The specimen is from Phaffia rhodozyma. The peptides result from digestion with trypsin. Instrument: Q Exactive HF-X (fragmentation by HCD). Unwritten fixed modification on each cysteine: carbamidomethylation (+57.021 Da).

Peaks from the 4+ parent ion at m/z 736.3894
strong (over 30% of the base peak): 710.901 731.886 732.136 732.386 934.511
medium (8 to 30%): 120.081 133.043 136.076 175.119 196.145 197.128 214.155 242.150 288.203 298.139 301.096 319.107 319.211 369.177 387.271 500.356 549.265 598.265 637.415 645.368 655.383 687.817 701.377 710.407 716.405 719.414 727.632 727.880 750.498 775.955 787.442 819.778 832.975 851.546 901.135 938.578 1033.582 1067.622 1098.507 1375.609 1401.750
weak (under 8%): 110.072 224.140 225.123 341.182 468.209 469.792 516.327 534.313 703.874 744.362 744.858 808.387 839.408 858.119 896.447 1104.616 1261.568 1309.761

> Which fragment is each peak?
732.136 -> precursor-17(4+); 732.386 -> precursor-17(4+)+i; 731.886 -> precursor-18(4+); 710.901 -> y(11)-17(2+); 136.076 -> Y immonium; 1098.507 -> b(10)-17; 637.415 -> y(5); 655.383 -> y(10)(2+); 214.155 -> a(2); 500.356 -> y(4); 938.578 -> y(8); 901.135 -> y(22)(3+); 687.817 -> b(12)-18(2+); 1067.622 -> y(9); 175.119 -> y(1); 387.271 -> y(3); 719.414 -> y(11)(2+); 710.407 -> y(11)-18(2+); 1375.609 -> b(12)-17; 319.211 -> y(5)(2+); 775.955 -> y(12)(2+); 549.265 -> b(10)-18(2+); 242.150 -> b(2); 750.498 -> y(6); 851.546 -> y(7); 819.778 -> y(20)(3+); 288.203 -> y(2); 832.975 -> y(13)(2+); 1261.568 -> b(11)-17; 808.387 -> b(14)-18(2+); 468.209 -> b(4)-18; 896.447 -> b(8)-17; 744.858 -> b(13)-17(2+); 1309.761 -> y(10); 225.123 -> b(2)-17; 858.119 -> y(21)(3+); 534.313 -> y(9)(2+); 110.072 -> H immonium; 224.140 -> b(2)-18; 469.792 -> y(8)(2+); 744.362 -> b(13)-18(2+)

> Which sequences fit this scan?
QLEDGRTLSDYNIQK(gg)ESTLHLVLR
Assignment confidence: 0.99
Close rivals: n/a

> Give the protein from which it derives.
Ubiquitin and ubiquitin-like proteins (A0A0F7SHF9), residues 49 to 72; it is shared, with other genes numbering 2.